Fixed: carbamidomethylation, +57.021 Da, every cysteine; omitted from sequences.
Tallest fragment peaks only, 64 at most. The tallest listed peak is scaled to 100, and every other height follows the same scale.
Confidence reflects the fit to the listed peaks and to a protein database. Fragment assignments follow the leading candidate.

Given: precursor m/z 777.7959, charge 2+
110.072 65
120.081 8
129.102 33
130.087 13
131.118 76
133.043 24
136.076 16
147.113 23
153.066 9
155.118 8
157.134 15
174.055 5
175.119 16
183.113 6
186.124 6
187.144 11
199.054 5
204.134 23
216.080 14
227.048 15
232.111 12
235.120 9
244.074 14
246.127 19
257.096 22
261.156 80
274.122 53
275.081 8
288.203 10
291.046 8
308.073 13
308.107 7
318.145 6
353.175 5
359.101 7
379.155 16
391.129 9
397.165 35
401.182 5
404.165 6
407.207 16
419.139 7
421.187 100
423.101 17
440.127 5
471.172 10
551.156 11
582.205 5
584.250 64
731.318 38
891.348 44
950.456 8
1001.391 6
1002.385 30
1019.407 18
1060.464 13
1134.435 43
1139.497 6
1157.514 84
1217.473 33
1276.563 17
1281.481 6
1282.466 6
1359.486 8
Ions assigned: {"y1 +K": 147.11, "y2 +G": 204.13, "y3 +G": 261.16, "y4 +C": 421.19, "y5 +Y": 584.25, "y6 +F": 731.32, "y7 +C": 891.35, "y8 +Q": 1019.41, "y9 +D": 1134.44, "y10 +M(ox)": 1281.48, "b2 +LC": 274.12, "y1-H2O": 129.10, "y1-NH3": 130.09, "y2-H2O": 186.12, "y8-NH3": 1002.39, "y10-CH4SO": 1217.47, "a2": 246.13, "internal CGG": 275.08, "internal CM(ox)": 308.07, "internal CF": 308.11, "internal M(ox)DQ": 391.13, "internal CM(ox)D": 423.10, "internal CFY": 471.17, "internal CM(ox)DQ": 551.16, "immonium F": 120.08, "immonium C(cam)": 133.04, "immonium Y": 136.08}
Assignment: LCM(ox)DQCFYCGGK (99%)
Mods: oxidation on M3 | Formula: C63H95N17O21S4 | Monoisotopic mass: 1553.5771 Da | Explained intensity: 56% | Bonds covered: 10 of 11 | Residues the ladder does not order: L1-C2

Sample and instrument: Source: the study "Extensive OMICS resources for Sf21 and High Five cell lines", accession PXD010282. Species in the dataset: Spodoptera frugiperda and Trichoplusia ni. The sample: strain: Sf21; material: cells; extract: tryptic peptides, high pH reversed-phase prefractionated; method: MaxQuant Andromeda peak list, HCD FTMS. Cleavage enzyme: trypsin. Where isotope peaks gave a fragment's charge, it was converted to its singly charged m/z.